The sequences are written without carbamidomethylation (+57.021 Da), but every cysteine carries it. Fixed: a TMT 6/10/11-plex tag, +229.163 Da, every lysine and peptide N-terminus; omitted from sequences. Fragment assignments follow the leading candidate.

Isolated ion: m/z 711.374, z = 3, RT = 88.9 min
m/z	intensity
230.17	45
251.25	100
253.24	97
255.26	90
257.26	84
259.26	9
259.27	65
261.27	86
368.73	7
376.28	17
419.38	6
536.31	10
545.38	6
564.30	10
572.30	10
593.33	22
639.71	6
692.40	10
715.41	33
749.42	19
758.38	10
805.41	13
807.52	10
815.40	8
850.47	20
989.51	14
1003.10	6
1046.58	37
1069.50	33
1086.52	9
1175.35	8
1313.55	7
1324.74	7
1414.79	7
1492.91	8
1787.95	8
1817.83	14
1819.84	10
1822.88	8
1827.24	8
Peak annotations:
* 376.28 = y1 +K
* 536.31 = y2 +C
* 593.33 = y3 +G
* 692.40 = y4 +V
* 749.42 = y5 +G
* 850.47 = y6 +T
* 1046.58 = y8 +PV
* 572.30 = b4
* 758.38 = b5 +W
* 815.40 = b6 +G
* 1086.52 = b8 +RD
* 1069.50 = b8-NH3
* 230.17 = tag ion
Likeliest peptide: GGNNWGRDPVTGVGCK
Match confidence: firm, 99%
Elemental formula: C85[13C]8H148N26[15N]2O27S
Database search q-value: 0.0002
Protein: Chitin-binding type-4 domain-containing protein (MGAL_10B079766, A0A8B6HPZ3)
Location: 173-188
Measured neutral mass: 2131.100 Da
Stretches of unproven order: G1-N4, R7-D8, P9-V10

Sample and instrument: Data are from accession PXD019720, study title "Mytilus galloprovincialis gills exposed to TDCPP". Source species: Mytilus galloprovincialis. Sample details: run type: fraction series; material: gills; mixed conditions: control, solvent control (acetone) and TDCPP 10 µg/L at 7 and 28 days; extract: high pH reversed-phase peptide fraction; fraction: fraction 6. The enzyme used for digestion was trypsin. The spectra were recorded on LTQ Orbitrap Elite.